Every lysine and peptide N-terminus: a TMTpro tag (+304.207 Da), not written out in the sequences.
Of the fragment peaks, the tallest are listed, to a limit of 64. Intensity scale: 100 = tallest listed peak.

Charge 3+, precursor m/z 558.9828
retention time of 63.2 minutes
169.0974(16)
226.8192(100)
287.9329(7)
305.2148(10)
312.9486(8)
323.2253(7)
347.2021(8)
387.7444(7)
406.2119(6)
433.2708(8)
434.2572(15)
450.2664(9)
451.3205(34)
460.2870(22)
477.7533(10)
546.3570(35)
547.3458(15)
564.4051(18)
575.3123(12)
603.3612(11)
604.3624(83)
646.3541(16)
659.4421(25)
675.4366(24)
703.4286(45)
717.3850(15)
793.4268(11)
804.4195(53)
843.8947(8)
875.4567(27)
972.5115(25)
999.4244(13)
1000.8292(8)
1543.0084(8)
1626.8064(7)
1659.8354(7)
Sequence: ELGVPASAADITAR
P(correct): 0.99
Calculated monoisotopic mass: 1673.9273 Da
Precursor mass error: -0.4 ppm
Share of listed intensity explained: 54%
Cleavages seen: 11 of 13
Residues whose order the peaks leave open: T12-R14
Peaks accounted for: y(3) at 347.2021, y(4) at 460.2870, y(5) at 575.3123, y(6) at 646.3541, y(7) at 717.3850, y(8) at 804.4195, y(9) at 875.4567, y(10) at 972.5115, b(1) at 434.2572, b(2) at 547.3458, b(3) at 604.3624, b(4) at 703.4286, y(10)-H2O++ at 477.7533, a(4) at 675.4366, int. PA at 169.0974, whole tag at 305.2148

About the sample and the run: Proteins were subjected to digestion with trypsin. Instrument for these spectra: Orbitrap Fusion Lumos.